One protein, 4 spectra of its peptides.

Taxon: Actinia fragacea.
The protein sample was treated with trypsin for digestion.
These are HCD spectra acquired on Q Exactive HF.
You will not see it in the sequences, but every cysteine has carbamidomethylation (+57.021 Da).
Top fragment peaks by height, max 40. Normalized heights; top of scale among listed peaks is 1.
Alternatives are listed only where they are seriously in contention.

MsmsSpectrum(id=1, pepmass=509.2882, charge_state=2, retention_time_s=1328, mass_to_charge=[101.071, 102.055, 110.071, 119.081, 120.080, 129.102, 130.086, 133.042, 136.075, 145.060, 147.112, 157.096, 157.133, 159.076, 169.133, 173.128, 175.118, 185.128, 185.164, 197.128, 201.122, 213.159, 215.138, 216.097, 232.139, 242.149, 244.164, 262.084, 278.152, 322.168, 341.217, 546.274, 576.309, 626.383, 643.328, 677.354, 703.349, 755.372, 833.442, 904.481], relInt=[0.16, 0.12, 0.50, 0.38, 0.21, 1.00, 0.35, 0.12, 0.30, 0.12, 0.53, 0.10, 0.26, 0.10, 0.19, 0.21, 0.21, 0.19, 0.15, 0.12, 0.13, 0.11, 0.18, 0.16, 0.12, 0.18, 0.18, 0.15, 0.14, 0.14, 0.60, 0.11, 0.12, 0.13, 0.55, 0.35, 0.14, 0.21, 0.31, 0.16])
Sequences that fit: {"IAGVTGSVTGR": "99%"}
What each peak is:
157.133,a2
175.118,y1
185.128,b2
232.139,y2
242.149,b3
341.217,b4
576.309,y6
677.354,y7
833.442,y9
904.481,y10

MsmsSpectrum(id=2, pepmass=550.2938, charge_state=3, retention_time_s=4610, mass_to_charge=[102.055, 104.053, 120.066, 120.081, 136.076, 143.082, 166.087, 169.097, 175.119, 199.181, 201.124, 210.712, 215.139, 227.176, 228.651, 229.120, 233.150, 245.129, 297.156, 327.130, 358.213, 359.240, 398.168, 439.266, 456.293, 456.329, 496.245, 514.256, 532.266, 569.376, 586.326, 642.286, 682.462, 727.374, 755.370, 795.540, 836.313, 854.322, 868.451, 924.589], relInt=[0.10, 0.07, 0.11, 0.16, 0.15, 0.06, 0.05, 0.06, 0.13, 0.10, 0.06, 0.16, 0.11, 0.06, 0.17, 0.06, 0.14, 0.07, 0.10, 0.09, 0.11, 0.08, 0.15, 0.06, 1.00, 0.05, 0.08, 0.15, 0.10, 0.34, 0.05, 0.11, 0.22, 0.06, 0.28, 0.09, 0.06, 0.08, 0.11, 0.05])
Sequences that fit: {"YDSDMLELLLPAIR": "99%"}
What each peak is:
102.055,imm(E)
104.053,imm(M)
136.076,imm(Y)
169.097,internal PA
175.119,y1
199.181,internal LL-28
227.176,internal LL
228.651,y4^2
359.240,y3
439.266,y4-17
456.293,y4
569.376,y5
682.462,y6
795.540,y7
836.313,b7-18
854.322,b7
924.589,y8

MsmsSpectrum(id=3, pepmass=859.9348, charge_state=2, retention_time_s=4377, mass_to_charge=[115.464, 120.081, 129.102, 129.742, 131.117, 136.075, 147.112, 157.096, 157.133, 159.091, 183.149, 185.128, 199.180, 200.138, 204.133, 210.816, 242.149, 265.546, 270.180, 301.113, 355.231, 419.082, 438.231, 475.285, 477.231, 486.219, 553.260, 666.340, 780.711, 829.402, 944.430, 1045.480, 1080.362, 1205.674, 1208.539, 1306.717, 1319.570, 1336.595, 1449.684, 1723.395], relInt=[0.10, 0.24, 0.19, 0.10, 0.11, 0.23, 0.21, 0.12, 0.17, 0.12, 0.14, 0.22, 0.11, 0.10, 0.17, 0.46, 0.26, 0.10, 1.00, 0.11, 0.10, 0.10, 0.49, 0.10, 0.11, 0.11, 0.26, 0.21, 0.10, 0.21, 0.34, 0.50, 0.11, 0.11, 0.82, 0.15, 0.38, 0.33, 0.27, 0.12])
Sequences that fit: {"GVILQYTDYLDSFGK": "99%"}
What each peak is:
120.081,imm(F)
129.102,a2
136.075,imm(Y)
147.112,y1
157.096,b2
204.133,y2
242.149,internal LQ
270.180,b3
355.231,internal ILQ
438.231,y4
553.260,y5
666.340,y6
829.402,y7
944.430,y8
1045.480,y9
1208.539,y10
1319.570,y11-17
1336.595,y11
1449.684,y12

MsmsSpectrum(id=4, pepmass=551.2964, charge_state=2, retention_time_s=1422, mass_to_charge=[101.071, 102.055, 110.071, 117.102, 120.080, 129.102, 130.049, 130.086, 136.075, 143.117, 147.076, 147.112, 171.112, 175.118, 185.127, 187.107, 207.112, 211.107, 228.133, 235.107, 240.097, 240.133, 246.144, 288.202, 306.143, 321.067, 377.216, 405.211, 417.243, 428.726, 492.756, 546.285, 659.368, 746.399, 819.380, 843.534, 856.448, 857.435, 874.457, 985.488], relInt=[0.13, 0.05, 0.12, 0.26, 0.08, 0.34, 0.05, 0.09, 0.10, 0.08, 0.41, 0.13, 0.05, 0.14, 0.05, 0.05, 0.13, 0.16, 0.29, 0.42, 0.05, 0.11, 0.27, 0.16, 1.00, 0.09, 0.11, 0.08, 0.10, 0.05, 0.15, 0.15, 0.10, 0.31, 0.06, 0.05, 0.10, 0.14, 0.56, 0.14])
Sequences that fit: {"VQQSLEEIR": "99%"}
What each peak is:
101.071,imm(Q)
102.055,imm(E)
175.118,y1
211.107,b2-17
228.133,b2
288.202,y2
417.243,y3
428.726,y7-18^2
492.756,y8-18^2
546.285,y4
659.368,y5
746.399,y6
856.448,y7-18
857.435,y7-17
874.457,y7
985.488,y8-17

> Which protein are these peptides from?
Aminopeptidase (LOC116307796, A0A6P8J852, Actinia tenebrosa).

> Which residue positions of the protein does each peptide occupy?
YDSDMLELLLPAIR (590-603), GVILQYTDYLDSFGK (660-674), IAGVTGSVTGR (810-820), VQQSLEEIR (880-888).

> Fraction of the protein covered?
The peptides include 49 of the 910 residues of the protein (5%).